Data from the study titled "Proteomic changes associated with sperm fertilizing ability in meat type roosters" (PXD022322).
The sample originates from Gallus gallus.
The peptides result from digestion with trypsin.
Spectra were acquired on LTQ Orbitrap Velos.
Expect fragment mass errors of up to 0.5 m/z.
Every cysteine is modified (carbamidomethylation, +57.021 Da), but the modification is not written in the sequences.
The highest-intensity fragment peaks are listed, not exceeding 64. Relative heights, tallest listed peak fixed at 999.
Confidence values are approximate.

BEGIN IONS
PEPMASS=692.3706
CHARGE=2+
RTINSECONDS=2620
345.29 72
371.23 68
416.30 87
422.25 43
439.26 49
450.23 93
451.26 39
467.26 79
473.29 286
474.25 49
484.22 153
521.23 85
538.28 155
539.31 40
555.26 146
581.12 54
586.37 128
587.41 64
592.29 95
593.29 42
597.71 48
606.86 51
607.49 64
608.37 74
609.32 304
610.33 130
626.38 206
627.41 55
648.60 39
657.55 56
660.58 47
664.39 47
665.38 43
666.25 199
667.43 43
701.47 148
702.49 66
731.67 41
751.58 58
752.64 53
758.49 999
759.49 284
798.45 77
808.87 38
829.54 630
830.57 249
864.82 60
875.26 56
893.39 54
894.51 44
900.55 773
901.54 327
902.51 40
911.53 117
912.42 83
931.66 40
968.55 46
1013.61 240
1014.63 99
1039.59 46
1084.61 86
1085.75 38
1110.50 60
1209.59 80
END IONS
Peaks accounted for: 758.49 y8, 900.55 y10, 829.54 y9, 901.54 y10 13C, 609.32 b7-NH3, 473.29 y5, 759.49 y8 13C, 830.57 y9 13C, 1013.61 y11, 626.38 b7, 538.28 b6-NH3, 484.22 b5, 701.47 y7, 555.26 b6, 610.33 b7-NH3 13C, 586.37 y6, 911.53 b10, 1014.63 y11 13C, 416.30 y4, 1084.61 y12, 912.42 b10 13C, 1209.59 b14, 467.26 b5-NH3, 798.45 b9, 608.37 b7-H2O, 345.29 y3, 371.23 b4, 702.49 y7 13C, 587.41 y6 13C, 1110.50 b13, 627.41 b7 13C, 893.39 b10-H2O, 606.86 y13++, 474.25 y5 13C, 1039.59 b12, 968.55 b11, 539.31 b6-NH3 13C, 1085.75 y12 13C
ID: GNQALAAGDIGAAVR (confident)
Mass error: +0.0 ppm; Bonds covered: 13 of 14; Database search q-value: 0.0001